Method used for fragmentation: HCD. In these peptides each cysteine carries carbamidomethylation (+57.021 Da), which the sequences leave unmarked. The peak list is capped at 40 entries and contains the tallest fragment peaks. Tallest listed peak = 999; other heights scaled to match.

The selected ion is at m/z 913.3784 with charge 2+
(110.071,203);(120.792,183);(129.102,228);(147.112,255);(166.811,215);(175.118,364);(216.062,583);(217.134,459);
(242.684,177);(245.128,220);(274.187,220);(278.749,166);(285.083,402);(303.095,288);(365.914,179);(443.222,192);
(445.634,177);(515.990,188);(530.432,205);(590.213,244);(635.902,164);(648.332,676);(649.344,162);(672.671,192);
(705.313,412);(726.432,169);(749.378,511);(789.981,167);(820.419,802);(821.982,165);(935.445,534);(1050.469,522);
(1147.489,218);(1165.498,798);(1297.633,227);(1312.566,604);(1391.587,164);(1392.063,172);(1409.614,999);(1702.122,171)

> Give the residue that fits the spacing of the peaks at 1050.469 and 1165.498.
The residue mass of aspartate (D) is 115.027, which matches the gap of 115.029.

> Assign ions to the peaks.
175.118 y1 +R, 274.187 y2 +V, 648.332 y6, 749.378 y7 +T, 820.419 y8 +A, 935.445 y9 +D, 1050.469 y10 +D, 1165.498 y11 +D, 1312.566 y12 +F, 1409.614 y13 +P, 705.313 y13^2, 216.062 b2 +[+43.0058]-GD, 303.095 b3 +S, 1147.489 y11-H2O, 285.083 b3-H2O, 217.134 int PF-CO, 245.128 int PF, 590.213 int PFDDD

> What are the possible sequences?
[+43.0058]-GDSNPFDDDATSGTEVR [almost certain, 99%]

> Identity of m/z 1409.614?
m/z: 1409.614 | Ion: y13 | Description: the last 13 residues (PFDDDATSGTEVR), charge 1+